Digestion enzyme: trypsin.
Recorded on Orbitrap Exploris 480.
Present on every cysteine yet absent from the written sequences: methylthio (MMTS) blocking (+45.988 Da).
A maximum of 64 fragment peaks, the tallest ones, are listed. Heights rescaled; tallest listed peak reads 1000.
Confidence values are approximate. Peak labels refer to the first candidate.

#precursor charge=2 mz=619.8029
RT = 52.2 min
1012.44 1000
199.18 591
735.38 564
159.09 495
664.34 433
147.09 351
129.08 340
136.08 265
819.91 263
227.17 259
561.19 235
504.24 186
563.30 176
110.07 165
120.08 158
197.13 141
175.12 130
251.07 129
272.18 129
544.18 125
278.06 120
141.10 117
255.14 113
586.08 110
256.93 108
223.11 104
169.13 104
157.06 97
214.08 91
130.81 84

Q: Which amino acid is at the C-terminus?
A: R = arginine.

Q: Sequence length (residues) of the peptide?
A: It contains 11 residues.

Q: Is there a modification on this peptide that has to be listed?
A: Modifications to report: none.

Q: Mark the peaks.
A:
y1 +R 175.12
y2 +P 272.18
y5 +GFS 563.30
y6 +T 664.34
y7 +A 735.38
y9 +CQ 1012.44
b2 +LI 227.17
b4 +CQ 504.24
y2-NH3 255.14
a2 199.18
internal-CQ 278.06
imm. F 120.08

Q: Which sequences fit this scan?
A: {"LICQATGFSPR": 0.99}

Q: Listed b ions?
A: b2 and b4.

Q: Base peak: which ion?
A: The ion observed at m/z 1012.44 is y9. It represents the last 9 residues (CQATGFSPR), charge 1+.

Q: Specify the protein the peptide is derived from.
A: Immunoglobulin heavy constant mu (IGHM, P01871), residues 132 to 142; number of other genes with the same peptide: 1.